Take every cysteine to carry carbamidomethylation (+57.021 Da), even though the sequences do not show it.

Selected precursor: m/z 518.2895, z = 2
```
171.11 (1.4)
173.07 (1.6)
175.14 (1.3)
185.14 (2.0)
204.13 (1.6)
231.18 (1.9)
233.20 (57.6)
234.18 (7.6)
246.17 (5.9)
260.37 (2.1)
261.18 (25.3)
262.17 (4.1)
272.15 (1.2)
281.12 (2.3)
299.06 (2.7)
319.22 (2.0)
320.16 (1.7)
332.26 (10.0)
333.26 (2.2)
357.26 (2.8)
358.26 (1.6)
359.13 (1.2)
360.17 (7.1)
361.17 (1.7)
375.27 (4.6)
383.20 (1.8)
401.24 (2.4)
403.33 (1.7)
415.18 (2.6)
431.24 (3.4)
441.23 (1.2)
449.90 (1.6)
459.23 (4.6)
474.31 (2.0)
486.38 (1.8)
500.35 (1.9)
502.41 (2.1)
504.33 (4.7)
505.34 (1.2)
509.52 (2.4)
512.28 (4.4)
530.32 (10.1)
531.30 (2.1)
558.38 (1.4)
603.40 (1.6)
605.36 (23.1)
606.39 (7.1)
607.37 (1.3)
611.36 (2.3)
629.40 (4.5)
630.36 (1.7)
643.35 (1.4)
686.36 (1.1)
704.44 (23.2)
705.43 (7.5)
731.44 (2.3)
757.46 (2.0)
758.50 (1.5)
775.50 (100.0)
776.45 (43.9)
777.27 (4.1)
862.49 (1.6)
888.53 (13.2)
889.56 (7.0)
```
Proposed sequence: FLAVTEEVK (99%)
Precursor error: -0.4 ppm; Explained intensity: 74%; Observed mass: 1034.564 Da
Identified fragments:
a2 233.20
y2 246.17
b2 261.18
b3 332.26
y3-H2O 357.26
y3 375.27
b4 431.24
prec-H2O(2+) 509.52
y5 605.36
y5 M+1 606.39
y6 704.44
y6 M+1 705.43
y7-H2O 757.46
y7 775.50
y7 M+1 776.45
y8 888.53
b8 889.56

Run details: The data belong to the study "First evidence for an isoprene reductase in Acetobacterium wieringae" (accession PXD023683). The sample: organism: enrichment culture (Acetobacterium wieringae and Comamonas sp.); material: cells; medium: H2/bicarbonate minimal medium; treatment: isoprene; time: 10 days. The digest was prepared with trypsin. Acquisition: HCD on Orbitrap Fusion Lumos. The fragment scans are low resolution (about ±0.5 m/z).